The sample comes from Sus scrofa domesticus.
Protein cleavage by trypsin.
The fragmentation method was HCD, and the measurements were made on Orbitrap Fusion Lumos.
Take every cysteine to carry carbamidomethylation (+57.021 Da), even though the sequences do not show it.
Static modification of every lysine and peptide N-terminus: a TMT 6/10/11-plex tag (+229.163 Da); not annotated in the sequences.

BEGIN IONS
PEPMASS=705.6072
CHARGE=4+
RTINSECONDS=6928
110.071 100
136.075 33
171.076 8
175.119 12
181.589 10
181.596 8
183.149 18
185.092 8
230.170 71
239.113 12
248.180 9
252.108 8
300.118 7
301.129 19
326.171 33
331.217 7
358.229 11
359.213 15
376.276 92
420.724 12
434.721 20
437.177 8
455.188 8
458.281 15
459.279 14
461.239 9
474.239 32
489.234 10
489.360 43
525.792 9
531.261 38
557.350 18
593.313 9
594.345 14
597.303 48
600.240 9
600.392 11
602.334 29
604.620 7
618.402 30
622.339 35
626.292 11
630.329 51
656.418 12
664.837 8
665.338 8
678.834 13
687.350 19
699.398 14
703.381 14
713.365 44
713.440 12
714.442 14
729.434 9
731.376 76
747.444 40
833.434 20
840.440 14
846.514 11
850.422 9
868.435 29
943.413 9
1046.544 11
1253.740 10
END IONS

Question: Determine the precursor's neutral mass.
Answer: Neutral mass = 4 × (m/z − 1.00728) = 2818.400 Da.

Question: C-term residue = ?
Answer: That is lysine (K).

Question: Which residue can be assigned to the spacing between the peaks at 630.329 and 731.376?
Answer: Gap 101.047: threonine (T), residue mass 101.048.

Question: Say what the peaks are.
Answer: 376.276: y1, 489.360: y2, 618.402: y3, 747.444: y4, 846.514: y5, 359.213: b1, 474.239: b2, 531.261: b3, 630.329: b4, 731.376: b5, 868.435: b6, 434.721: b6^2, 597.303: b9^2, 678.834: b10^2, 600.392: y3-H2O, 729.434: y4-H2O, 713.365: b5-H2O, 850.422: b6-H2O, 331.217: a1, 602.334: a4, 703.381: a5, 840.440: a6, 239.113: internal TH, 301.129: internal YH, 326.171: internal PID, 455.188: internal HTTD, 489.234: internal PIDY, 626.292: internal PIDYH, 110.071: imm H, 136.075: imm Y, 230.170: cleaved tag

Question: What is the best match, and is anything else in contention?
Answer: EN(+0.98)GVTHPIDYHTTDYVEEIK - 0.99

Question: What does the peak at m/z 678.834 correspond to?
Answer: m/z 678.834 corresponds to b10^2, i.e. the first 10 residues (ENGVTHPIDY), charge 2+.

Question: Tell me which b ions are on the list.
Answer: b1, b2, b3, b4, b5, b6, b9 and b10.